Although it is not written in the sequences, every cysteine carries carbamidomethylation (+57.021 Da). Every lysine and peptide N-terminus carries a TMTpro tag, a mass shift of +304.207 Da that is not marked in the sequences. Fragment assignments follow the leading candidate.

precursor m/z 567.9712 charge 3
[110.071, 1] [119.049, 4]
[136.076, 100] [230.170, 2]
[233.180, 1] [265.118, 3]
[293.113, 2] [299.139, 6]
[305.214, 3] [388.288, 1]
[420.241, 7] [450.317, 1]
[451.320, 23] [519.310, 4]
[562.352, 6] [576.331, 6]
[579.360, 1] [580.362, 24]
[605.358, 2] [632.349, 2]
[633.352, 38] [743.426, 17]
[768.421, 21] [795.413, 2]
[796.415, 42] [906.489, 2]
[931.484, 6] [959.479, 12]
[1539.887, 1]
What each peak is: y(1) (451.320), y(2) (580.362), y(3) (743.426), y(4) (906.489), b(1) (420.241), b(2) (519.310), b(3) (576.331), b(4) (633.352), b(5) (796.415), b(6) (959.479), y(2)-H2O (562.352), a(4) (605.358), a(5) (768.421), a(6) (931.484), int(YE-CO) (265.118), int(YE) (293.113), imm. Y (136.076), tag ion (305.214)
Top hit: DVGGYYYEK - confident
Elemental formula: C67[13C]14H118N12[15N]4O23
Monoisotopic mass: 1700.8907 Da
Precursor error: +0.6 ppm
Intensity explained: 93%
Source protein: Microtubule-associated protein 1B (Map1b, P15205)
Species: Rattus norvegicus
Observed mass: 1700.892 Da
Specificity: one end was not made by the enzyme

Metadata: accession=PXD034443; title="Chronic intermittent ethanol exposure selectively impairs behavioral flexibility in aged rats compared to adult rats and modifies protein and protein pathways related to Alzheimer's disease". Sampled organism(s): Rattus norvegicus. The sample: material: hippocampus; time: young adult (8 weeks old at start); tmt mix: ethanol gavage and water gavage rats; fraction: 23. For digestion, trypsin was used. Measurements were performed with Q Exactive HF as the instrument.